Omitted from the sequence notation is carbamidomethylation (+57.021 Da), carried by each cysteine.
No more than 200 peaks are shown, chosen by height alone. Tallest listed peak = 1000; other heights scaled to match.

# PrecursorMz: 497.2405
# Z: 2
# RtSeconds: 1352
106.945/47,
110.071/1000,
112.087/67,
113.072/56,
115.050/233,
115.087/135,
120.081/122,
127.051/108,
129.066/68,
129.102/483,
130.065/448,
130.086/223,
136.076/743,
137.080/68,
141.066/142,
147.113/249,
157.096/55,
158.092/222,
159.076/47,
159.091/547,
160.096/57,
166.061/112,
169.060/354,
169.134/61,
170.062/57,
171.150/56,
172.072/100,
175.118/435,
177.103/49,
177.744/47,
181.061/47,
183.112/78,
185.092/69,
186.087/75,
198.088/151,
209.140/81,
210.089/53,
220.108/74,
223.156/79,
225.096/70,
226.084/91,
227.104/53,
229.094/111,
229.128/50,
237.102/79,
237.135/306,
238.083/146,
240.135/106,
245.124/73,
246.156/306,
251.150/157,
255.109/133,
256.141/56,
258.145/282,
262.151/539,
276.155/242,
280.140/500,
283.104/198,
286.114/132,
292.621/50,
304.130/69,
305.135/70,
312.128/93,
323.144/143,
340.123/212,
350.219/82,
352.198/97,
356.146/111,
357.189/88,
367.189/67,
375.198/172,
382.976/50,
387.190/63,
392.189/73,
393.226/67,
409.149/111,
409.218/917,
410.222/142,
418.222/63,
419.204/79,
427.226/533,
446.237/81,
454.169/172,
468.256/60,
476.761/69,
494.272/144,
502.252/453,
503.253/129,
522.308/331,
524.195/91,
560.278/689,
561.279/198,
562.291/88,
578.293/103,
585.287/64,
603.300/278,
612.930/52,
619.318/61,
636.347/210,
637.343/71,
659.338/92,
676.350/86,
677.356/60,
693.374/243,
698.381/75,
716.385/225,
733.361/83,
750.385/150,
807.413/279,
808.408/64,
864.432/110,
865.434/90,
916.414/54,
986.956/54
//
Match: EGGGGNIFSR (confidence 99%)
Modifications: none
Formula: C41H64N14O15
Theoretical neutral mass: 992.4676 Da
Precursor error: -1.1 ppm
Matched intensity: 31%
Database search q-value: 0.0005
Observed mass: 992.466 Da
Order not fixed by the main ion series: none
Peaks accounted for: 175.118 = y1 | 262.151 = y2 | 409.218 = y3 | 522.308 = y4 | 636.347 = y5 | 693.374 = y6 | 750.385 = y7 | 807.413 = y8 | 864.432 = y9 | 158.092 = y1-NH3 | 245.124 = y2-NH3 | 392.189 = y3-NH3 | 619.318 = y5-NH3 | 676.350 = y6-NH3 | 733.361 = y7-NH3 | 367.189 = y7-NH3++ | 169.060 = b2-H2O | 226.084 = b3-H2O | 283.104 = b4-H2O | 340.123 = b5-H2O | 454.169 = b6-H2O | 159.076 = a2 | 172.072 = int GGG | 229.094 = int GGN | 286.114 = int GGGN | 112.087 = Imm-R-NH3 | 120.081 = Imm-F | 170.062 = b2-H2O isotope | 410.222 = y3 isotope | 677.356 = y6-NH3 isotope | 865.434 = y9 isotope

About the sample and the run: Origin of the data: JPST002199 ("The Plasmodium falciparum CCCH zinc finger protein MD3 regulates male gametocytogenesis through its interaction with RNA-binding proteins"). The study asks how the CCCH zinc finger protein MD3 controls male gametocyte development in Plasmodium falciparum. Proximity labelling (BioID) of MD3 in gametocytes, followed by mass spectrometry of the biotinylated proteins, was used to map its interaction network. Conditions of this sample: organism: Plasmodium falciparum. Digested with trypsin. The method of fragmentation was HCD.